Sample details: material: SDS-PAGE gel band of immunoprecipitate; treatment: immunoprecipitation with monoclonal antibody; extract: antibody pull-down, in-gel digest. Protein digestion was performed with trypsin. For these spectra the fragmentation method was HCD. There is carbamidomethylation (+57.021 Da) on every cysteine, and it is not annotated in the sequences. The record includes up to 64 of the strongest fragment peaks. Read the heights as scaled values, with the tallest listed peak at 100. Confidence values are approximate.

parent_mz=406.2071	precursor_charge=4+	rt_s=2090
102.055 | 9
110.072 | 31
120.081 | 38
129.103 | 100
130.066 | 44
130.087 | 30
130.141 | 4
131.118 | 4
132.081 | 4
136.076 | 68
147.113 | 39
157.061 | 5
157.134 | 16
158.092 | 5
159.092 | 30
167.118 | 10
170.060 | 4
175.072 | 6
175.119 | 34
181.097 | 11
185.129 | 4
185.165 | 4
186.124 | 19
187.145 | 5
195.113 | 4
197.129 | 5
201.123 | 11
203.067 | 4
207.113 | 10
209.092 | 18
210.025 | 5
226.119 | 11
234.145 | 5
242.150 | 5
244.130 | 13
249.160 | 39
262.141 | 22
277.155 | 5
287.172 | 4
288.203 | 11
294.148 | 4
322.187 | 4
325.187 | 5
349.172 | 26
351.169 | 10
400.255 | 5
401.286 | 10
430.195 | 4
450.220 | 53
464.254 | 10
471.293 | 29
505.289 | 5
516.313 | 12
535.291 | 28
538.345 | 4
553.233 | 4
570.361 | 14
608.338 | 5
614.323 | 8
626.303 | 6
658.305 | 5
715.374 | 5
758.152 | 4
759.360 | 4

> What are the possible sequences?
GKEDLDKWTVTSDK
Confidence in the match: 99%
Not ruled out: none in contention

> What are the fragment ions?
129.103 [y1-H2O], 450.220 [y4], 147.113 [y1], 130.087 [y1-NH3], 159.092 [imm(W)], 349.172 [y3], 262.141 [y2], 186.124 [b2], 244.130 [y2-H2O], 102.055 [imm(E)], 658.305 [b6], 287.172 [a3], 430.195 [b4]

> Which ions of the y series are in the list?
y1, y2, y3 and y4.

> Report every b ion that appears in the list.
b2, b4 and b6.

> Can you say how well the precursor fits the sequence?
The m/z calculates to 406.2072, so the error is -0.1 ppm.